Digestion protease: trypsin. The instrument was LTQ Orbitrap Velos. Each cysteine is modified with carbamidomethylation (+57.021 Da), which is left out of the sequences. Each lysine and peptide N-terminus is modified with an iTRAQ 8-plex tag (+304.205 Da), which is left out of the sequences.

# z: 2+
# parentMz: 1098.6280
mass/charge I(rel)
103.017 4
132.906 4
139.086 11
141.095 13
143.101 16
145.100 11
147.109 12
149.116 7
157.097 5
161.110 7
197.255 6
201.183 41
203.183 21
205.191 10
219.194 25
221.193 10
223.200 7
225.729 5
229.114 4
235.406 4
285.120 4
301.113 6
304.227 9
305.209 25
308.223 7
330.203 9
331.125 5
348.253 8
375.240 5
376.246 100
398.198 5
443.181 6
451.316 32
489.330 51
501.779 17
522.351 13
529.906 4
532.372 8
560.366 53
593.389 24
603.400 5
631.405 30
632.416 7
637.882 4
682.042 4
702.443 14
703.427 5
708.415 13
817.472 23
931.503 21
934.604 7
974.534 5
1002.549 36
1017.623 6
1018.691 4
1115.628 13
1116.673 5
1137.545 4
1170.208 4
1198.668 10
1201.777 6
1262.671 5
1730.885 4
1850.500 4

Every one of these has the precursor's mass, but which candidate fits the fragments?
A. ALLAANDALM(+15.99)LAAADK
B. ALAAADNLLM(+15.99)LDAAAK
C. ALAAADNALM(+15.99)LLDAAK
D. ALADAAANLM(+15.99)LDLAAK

C, peptide ALAAADNALM(+15.99)LLDAAK. The b and y ion matches total 4 for A, 10 for B, 14 for C and 11 for D.

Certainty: almost certain
Peak identities: y1 (451.316); y2 (522.351); y3 (593.389); y4 (708.415); b1 (376.246); b2 (489.330); b3 (560.366); b4 (631.405); b5 (702.443); b6 (817.472); b7 (931.503); b8 (1002.549); b9 (1115.628); b10 (1262.671); y7-CH4SO (1017.623); b10-CH4SO (1198.668); a1 (348.253); a3 (532.372); internal ADN (301.113); intact tag (305.209)